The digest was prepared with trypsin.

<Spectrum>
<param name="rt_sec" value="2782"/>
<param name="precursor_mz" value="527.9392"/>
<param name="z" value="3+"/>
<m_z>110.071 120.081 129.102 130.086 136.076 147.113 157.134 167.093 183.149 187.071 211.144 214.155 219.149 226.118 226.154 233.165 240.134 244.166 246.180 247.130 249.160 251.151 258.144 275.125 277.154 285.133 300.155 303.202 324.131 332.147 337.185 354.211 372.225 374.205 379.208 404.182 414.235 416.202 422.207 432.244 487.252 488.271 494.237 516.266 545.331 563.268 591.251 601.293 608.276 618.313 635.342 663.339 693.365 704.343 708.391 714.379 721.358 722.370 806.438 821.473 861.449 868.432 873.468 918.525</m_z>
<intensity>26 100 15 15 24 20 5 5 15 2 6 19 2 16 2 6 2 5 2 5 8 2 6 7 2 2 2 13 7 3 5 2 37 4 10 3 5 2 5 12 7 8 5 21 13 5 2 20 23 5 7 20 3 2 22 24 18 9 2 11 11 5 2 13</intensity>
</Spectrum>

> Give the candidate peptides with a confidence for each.
- GEHGLNIFINDPQK: confident

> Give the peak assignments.
110.071 Imm-H
120.081 Imm-F
129.102 y1-H2O+
130.086 y1-NH3+
147.113 y1+
187.071 b2+
226.118 int. PQ
258.144 y2-NH3+
324.131 b3+
354.211 y3-H2O+
372.225 y3+
487.252 y4+
494.237 b5+
591.251 b6-NH3+
601.293 y5+
608.276 b6+
693.365 a7+
704.343 b7-NH3+
714.379 y6+
721.358 b7+
861.449 y7+
868.432 b8+

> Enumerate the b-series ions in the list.
b2, b3, b5, b6, b7 and b8.

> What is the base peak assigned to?
The ion observed at m/z 120.081 is Imm-F. It represents the immonium ion of phenylalanine.

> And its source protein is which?
Ubiquinol cytochrome c oxidoreductase, cytochrome c1 subunit (petC, A0JCI3, Helicobacter pylori), residues 207 to 220; number of other genes with the same peptide: 11.

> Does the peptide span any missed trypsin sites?
Zero.